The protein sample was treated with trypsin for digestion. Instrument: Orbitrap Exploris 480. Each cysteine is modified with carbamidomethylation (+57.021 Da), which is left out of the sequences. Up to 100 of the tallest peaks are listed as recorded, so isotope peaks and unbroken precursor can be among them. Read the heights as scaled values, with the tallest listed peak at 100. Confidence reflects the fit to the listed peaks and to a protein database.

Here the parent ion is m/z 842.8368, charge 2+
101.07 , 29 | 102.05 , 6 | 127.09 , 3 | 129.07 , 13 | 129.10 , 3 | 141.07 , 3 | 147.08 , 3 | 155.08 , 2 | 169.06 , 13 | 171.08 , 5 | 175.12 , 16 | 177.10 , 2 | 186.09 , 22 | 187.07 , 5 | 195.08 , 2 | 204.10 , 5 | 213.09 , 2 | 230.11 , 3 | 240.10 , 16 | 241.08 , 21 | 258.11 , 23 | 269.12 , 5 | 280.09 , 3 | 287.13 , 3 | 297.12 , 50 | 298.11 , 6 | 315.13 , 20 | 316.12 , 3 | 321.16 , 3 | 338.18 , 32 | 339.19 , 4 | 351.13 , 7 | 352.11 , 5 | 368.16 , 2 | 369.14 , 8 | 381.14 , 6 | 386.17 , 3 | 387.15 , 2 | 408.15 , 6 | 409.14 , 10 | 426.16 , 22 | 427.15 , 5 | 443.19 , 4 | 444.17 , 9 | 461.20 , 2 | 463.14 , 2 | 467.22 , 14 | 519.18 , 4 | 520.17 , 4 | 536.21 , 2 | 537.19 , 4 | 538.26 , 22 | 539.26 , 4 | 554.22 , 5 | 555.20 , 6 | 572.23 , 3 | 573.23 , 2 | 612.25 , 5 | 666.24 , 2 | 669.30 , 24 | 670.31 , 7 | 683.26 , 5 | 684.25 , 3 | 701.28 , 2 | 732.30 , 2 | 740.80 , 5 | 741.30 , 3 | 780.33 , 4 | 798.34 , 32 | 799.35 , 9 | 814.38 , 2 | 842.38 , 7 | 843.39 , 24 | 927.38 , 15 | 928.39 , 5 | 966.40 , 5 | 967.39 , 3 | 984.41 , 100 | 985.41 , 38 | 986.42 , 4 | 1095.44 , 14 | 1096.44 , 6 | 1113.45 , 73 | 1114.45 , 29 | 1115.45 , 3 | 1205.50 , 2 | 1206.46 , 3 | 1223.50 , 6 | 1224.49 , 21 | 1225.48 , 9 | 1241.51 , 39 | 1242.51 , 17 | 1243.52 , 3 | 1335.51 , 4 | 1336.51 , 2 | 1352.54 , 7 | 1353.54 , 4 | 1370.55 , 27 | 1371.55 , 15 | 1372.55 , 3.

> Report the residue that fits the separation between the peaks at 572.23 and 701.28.
It works out to 129.05, which fits glutamate (E) (residue mass 129.04).

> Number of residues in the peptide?
A total of 14 residues.

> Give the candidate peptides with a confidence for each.
EGQEQEGEEMAEYR (90%)

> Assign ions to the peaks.
y8 = 984.41 | y9 = 1113.45 | b3-H2O = 297.12 | y10 = 1241.51 | y8 13C = 985.41 | y2 = 338.18 | y6 = 798.34 | Imm-Q = 101.07 | y9 13C = 1114.45 | y11 = 1370.55 | y5 = 669.30 | internal-QE = 258.11 | b4-H2O = 426.16 | internal-GQ = 186.09 | y4 = 538.26 | y10-NH3 = 1224.49 | b3 = 315.13 | y10 13C = 1242.51 | internal-QE-H2O = 240.10 | y1 = 175.12 | y7 = 927.38 | y11 13C = 1371.55 | y9-H2O = 1095.44 | y3 = 467.22 | b2-H2O = 169.06 | y6 13C = 799.35 | b4 = 444.17 | internal-EQE-H2O = 369.14 | y5 13C = 670.31 | y11-H2O = 1352.54 | y10-H2O = 1223.50 | b5-NH3 = 555.20 | a1 = 102.05 | y9-H2O 13C = 1096.44 | b2 = 187.07 | y8-H2O = 966.40 | b6-H2O = 683.26 | y10-H2O(2+) = 612.25 | b5-H2O = 554.22 | y7 13C = 928.39 | y12-H2O(2+) = 740.80 | y4 13C = 539.26 | y2 13C = 339.19 | internal-GQEQ = 443.19 | y6-H2O = 780.33 | y11-H2O 13C = 1353.54 | y8 13C2 = 986.42 | y9 13C2 = 1115.45 | b6-NH3 = 684.25 | a3 = 287.13 | y10 13C2 = 1243.52 | internal-QE-CO = 230.11 | internal-QEQ = 386.17 | b5 = 572.23 | y2-NH3 = 321.16 | y11 13C2 = 1372.55 | b6 = 701.28 | internal-EQE = 387.15 | internal-QEQ-H2O = 368.16